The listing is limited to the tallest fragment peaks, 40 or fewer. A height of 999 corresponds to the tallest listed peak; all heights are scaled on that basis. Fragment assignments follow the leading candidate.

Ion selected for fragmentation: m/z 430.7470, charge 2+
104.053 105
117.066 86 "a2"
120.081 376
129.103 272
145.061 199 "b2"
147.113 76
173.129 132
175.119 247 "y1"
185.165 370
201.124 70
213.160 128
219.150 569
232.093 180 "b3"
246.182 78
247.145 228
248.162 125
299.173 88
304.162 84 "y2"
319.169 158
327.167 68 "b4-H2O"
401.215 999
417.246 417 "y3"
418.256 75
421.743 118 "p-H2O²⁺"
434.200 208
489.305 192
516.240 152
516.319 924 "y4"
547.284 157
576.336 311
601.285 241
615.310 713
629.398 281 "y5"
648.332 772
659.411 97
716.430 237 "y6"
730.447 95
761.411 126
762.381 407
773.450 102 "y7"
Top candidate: SGSIVLER 0.99
Monoisotopic mass: 859.4763 Da
Precursor mass error: +3.6 ppm
Intensity explained: 29%
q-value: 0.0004
From protein: Anthranilate synthase component 1 (trpE, Q6LYI5)
Position in protein: 300-307
Organism: Methanococcus maripaludis
Observed mass: 859.479 Da
Residues the ladder does not order: none
Likely co-fragmented peptide: VFVDPER [z=2] - b2 247.145, y3 401.215, y4 516.240, y5 615.310, y6 762.381

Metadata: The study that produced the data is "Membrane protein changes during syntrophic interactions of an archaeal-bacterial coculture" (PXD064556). The study covers Nitratidesulfovibrio vulgaris str. Hildenborough and Methanococcus maripaludis S2. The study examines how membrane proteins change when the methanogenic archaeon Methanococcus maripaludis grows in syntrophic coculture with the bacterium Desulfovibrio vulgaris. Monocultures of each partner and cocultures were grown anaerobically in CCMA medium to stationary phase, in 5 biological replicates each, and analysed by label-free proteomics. Conditions of this sample: treatment: monoculture; material: whole cells; medium: CCMA medium, anaerobic, 37 °C; time: stationary phase. Proteins were subjected to digestion with trypsin. Instrument: Orbitrap Exploris 480; fragmentation: HCD.